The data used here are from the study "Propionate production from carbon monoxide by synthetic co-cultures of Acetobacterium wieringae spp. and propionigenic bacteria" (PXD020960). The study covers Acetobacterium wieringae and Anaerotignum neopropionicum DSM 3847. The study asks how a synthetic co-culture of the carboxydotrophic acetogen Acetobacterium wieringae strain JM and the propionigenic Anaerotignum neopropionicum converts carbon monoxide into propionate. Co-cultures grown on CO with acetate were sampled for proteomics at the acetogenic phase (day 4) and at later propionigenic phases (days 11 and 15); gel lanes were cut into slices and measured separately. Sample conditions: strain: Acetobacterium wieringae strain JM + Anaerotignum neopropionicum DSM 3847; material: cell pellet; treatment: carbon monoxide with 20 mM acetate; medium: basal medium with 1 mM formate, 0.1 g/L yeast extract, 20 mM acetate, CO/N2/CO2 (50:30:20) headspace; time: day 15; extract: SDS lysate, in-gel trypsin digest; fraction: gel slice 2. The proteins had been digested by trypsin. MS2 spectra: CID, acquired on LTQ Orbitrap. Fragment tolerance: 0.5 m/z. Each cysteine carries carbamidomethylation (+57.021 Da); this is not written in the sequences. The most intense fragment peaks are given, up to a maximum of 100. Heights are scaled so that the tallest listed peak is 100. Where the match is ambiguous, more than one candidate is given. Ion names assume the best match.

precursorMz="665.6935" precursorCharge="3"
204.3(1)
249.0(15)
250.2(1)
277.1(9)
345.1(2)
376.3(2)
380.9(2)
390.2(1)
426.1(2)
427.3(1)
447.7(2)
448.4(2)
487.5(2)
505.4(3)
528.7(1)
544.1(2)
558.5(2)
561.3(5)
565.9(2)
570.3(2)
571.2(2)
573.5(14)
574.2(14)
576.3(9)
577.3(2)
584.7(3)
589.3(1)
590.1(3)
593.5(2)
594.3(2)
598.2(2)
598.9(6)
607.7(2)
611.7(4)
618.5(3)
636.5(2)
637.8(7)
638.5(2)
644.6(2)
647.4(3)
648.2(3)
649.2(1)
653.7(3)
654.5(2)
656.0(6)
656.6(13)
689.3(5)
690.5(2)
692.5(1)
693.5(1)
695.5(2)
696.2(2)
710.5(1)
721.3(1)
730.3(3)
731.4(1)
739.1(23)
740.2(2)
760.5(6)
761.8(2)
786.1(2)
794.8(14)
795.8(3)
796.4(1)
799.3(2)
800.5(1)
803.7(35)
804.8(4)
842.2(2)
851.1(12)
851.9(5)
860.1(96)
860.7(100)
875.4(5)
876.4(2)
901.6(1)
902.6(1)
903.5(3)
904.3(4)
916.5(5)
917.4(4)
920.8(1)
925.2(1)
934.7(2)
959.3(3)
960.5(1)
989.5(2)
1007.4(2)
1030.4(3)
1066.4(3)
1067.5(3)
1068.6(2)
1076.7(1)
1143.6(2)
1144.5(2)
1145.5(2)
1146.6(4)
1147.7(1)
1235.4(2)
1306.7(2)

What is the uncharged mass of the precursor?
M = (m/z − 1.00728) × 3 = 1994.059 Da.

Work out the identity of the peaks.
- 376.3: y(3)
- 505.4: y(4)
- 576.3: y(5)
- 689.3: y(6)
- 760.5: y(7)
- 875.4: y(8)
- 1146.6: y(11)
- 574.2: y(11)(2+)
- 637.8: y(12)(2+)
- 739.1: y(14)(2+)
- 803.7: y(15)(2+)
- 860.1: y(16)(2+)
- 277.1: b(2)
- 1007.4: b(9)
- 618.5: b(11)(2+)
- 653.7: b(12)(2+)
- 860.7: b(16)(2+)
- 851.1: y(16)-H2O(2+)
- 903.5: b(8)-NH3
- 249.0: a(2)
- 794.8: y(15)-NH3(2+) or y(15)-H2O(2+)
- 577.3: y(5) M+1
- 690.5: y(6) M+1
- 876.4: y(8) M+1
- 1147.7: y(11) M+1

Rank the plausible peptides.
YIIESDKASLDALAETKK (almost certain)

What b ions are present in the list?
b2, b9, b11, b12 and b16.

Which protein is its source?
Peptidoglycan DD-metalloendopeptidase family protein (LNN31_04955, A0ABY6HH96, Acetobacterium wieringae), residues 147 to 164; number of other genes with the same peptide: 2.

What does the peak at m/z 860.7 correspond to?
m/z 860.7 represents b(16)(2+), namely the first 16 residues (YIIESDKASLDALAET), charge 2+.

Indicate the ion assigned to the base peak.
The peak at m/z 860.7 comes from b(16)(2+), that is, the first 16 residues (YIIESDKASLDALAET), charge 2+.